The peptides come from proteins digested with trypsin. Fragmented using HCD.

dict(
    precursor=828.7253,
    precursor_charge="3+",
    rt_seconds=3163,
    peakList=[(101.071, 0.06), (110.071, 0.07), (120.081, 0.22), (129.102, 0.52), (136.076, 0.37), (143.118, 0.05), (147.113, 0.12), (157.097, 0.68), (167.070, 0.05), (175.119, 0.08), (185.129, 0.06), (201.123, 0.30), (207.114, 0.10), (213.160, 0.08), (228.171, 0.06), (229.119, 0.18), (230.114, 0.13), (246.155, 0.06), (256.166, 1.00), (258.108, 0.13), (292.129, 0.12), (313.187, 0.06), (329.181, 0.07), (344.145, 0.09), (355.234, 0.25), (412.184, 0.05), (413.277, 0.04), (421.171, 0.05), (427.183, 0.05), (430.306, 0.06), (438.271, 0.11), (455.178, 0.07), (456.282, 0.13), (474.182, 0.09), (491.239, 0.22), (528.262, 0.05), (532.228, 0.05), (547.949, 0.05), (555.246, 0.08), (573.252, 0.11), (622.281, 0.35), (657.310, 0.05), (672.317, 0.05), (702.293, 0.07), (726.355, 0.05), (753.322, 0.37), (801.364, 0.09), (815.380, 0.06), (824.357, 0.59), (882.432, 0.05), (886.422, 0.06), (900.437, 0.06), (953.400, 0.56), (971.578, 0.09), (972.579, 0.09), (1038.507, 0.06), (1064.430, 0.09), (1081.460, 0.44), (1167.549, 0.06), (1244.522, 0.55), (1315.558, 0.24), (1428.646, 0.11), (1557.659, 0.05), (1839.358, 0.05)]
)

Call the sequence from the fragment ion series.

Precursor m/z 828.7253, charge 3+, neutral mass 2483.154 Da.

y series | from C-terminus | start H2O + H+ (19.018):
y1 175.119: +156.101 = R
y2 246.155: +71.036 = A
y4 491.239: +245.084 = perhaps M + N (order unknown)
y5 622.281: +131.042 = M
y6 753.322: +131.041 = M
y7 824.357: +71.035 = A
y8 953.400: +129.043 = E
y9 1081.460: +128.060 = Q
y10 1244.522: +163.062 = Y
y11 1315.558: +71.036 = A
y12 1428.646: +113.088 = L/I
Taking the last y ion from MH+ leaves 1055.52 = a gap (residues unknown)

b ladder as read from the N-terminus, with a proton (1.007) as the base:
b ion 157.097: +156.090 = perhaps R, or G + V (order unknown)
b ion 256.166: +99.069 = V
b ion 355.234: +99.068 = V
b ion 456.282: +101.048 = T

Joining the ladders at b 456.282 and y 1428.646: 600.24 = a gap (residues unknown)

These steps get as far as [gap 156.090]VVT[gap 600.24]LAYQEAMM[gap 245.084]AR, leaving the gaps open. L is written for L/I.

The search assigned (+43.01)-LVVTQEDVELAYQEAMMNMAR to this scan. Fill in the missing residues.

The gap of 156.090 is (+43.01)-L, calculated 156.090.
The gap of 600.24 is QEDVE, calculated 600.239.
The gap of 245.084 is NM, calculated 245.083.
Total: 2483.149 Da calculated, 2483.154 Da from the precursor.

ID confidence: secure
Annotated peaks:
101.071,Q immonium
129.102,a(1)
136.076,Y immonium
157.097,b(1)
175.119,y(1)
185.129,int LA
201.123,int VT
228.171,a(2)
229.119,int VE
230.114,int TQ
246.155,y(2)
256.166,b(2)
258.108,int QE
292.129,int YQ
329.181,int VTQ
344.145,int EDV
355.234,b(3)
421.171,int YQE
438.271,b(4)-H2O
456.282,b(4)
474.182,int TQED
491.239,y(4)
532.228,y(9)-H2O^2+
622.281,y(5)
753.322,y(6)
824.357,y(7)
953.400,y(8)
1038.507,b(9)-H2O
1064.430,y(9)-NH3
1081.460,y(9)
1244.522,y(10)
1315.558,y(11)
1428.646,y(12)